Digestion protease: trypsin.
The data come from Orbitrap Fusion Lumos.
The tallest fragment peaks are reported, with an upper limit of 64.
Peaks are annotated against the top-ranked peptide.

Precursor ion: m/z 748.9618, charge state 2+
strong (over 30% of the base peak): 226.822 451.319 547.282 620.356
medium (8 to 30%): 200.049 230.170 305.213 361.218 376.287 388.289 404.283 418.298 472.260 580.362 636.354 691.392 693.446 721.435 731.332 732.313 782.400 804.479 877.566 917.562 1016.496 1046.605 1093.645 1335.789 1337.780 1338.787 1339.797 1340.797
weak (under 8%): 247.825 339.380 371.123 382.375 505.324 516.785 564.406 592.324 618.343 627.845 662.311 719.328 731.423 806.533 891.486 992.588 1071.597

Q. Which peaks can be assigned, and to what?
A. 305.213 intact tag, 376.287 a1, 404.283 b1, 451.319 y1, 505.324 b2, 580.362 y2, 620.356 b3, 691.392 b4, 693.446 y3, 804.479 b5, 806.533 y4, 877.566 y5, 917.562 b6, 992.588 y6, 1046.605 b7, 1093.645 y7

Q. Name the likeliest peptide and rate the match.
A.
  (+304.21)-VTDALIEK(+304.21): very high

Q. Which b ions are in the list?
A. b1, b2, b3, b4, b5, b6 and b7.

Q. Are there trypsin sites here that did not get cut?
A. None present.

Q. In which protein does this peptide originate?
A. Elongation factor G 2 (fusA2, Q6MP77), residues 150 to 157.